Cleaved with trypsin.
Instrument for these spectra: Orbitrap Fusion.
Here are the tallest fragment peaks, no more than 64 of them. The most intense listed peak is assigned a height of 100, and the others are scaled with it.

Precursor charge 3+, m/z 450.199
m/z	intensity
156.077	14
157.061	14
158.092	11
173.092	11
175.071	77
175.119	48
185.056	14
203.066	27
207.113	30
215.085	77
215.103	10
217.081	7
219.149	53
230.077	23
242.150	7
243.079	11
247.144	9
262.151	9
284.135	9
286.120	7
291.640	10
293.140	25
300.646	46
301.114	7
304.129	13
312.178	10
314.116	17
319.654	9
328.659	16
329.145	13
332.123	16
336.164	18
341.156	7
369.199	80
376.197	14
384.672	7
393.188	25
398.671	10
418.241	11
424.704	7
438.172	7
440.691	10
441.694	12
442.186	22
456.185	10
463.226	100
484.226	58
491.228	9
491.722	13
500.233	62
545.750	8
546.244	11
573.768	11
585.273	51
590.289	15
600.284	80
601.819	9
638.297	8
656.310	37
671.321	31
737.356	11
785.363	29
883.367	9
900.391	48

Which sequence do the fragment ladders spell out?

Given a precursor m/z of 450.199 and a charge of 3+, the neutral mass equals 1347.575 Da.

y ions in order from the C-terminus, measured from water plus a proton (19.018):
y1 175.119: +156.101 = R
y2 262.151: +87.032 = S
y3 376.197: +114.046 = N
y4 463.226: +87.029 = S
y5 600.284: +137.058 = H
y6 671.321: +71.037 = A
y7 785.363: +114.042 = N
y8 900.391: +115.028 = D
The gap from the last y ion to the whole peptide (MH+) is 448.19, which corresponds to a gap of unknown composition

Result: <448.19>DNAHSNSR, incomplete where a mass is shown.

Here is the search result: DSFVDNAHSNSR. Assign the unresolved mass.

- DSFV: calculated 448.196, observed 448.19
Whole peptide: calculated 1347.580 Da, measured 1347.575.

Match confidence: 99%
Peak identities: 175.119 is y1 +R | 262.151 is y2 +S | 376.197 is y3 +N | 463.226 is y4 +S | 600.284 is y5 +H | 300.646 is y5^2 | 671.321 is y6 +A | 336.164 is y6^2 | 785.363 is y7 +N | 393.188 is y7^2 | 900.391 is y8 +D | 500.233 is y9^2 +V | 573.768 is y10^2 +F | 203.066 is b2 +DS | 158.092 is y1-NH3 | 291.640 is y5-H2O^2 | 384.672 is y7-NH3^2 | 883.367 is y8-NH3 | 441.694 is y8-H2O^2 | 442.186 is y8-NH3^2 | 491.228 is y9-H2O^2 | 491.722 is y9-NH3^2 | 185.056 is b2-H2O | 332.123 is b3-H2O | 175.071 is a2 | 215.103 is internal VD | 219.149 is internal FV-CO | 230.077 is internal DN | 247.144 is internal FV | 301.114 is internal DNA | 329.145 is internal VDN | 438.172 is internal DNAH